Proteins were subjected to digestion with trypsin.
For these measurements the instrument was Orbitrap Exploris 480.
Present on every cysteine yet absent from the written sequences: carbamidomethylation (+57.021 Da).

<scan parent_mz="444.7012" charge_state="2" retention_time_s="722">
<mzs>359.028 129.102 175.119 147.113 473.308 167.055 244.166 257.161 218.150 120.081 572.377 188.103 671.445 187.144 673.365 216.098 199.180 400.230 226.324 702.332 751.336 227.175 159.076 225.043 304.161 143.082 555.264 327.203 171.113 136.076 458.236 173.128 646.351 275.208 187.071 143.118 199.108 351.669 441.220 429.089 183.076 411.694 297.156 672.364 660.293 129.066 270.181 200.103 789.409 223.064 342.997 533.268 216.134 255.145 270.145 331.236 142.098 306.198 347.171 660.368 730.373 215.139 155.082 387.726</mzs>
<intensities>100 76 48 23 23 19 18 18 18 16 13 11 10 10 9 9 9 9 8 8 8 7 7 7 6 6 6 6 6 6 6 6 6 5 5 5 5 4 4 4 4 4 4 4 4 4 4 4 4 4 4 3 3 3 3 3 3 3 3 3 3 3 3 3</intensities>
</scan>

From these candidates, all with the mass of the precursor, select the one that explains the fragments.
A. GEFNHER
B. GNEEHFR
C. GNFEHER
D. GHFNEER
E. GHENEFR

Answer: A

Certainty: 98%
Peak identities:
175.119,y_1
304.161,y_2
441.220,y_3
555.264,y_4
702.332,y_5
351.669,y_5^2
187.071,b_2
159.076,a_2
120.081,Imm-F